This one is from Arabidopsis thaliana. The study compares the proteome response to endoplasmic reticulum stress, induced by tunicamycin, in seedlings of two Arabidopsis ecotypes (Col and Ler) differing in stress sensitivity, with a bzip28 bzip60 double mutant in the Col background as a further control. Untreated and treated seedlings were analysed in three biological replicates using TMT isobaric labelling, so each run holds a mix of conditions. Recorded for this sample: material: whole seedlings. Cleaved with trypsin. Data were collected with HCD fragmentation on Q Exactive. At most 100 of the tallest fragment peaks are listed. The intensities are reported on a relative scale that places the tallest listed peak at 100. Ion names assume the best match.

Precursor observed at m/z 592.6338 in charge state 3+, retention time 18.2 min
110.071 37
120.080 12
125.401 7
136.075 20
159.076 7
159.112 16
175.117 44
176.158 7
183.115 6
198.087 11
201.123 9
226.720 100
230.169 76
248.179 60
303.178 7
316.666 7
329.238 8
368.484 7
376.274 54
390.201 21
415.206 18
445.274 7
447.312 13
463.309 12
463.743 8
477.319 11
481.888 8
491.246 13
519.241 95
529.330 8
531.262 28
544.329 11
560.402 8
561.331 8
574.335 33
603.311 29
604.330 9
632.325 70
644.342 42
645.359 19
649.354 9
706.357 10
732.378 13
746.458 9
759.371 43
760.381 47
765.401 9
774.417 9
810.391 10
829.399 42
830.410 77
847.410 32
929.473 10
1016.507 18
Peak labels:
b2: 519.24
y7: 830.41
whole tag: 230.17
b3: 632.33
b4: 760.38
y1: 175.12
y6: 759.37
y5: 644.34
b5-H2O: 829.40
b5: 847.41
y4: 531.26
b1: 390.20
y9: 1016.51
a4: 732.38
a2: 491.25
y8: 929.47
a3: 604.33
y2: 303.18
Shortlist:
* (+229.16)-C(+57.02)ELQSVADLNNQR, probability 99%
Modified residues: a TMT 6/10/11-plex tag on the N-terminus and carbamidomethylation on C1; Chemical formula: C69[13C]4H123N22[15N]O26S; Theoretical neutral mass: 1774.8835 Da; Matched intensity: 53%; Cleavages seen: 11 of 12; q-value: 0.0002; Observed mass: 1774.880 Da; Order taken from the database: none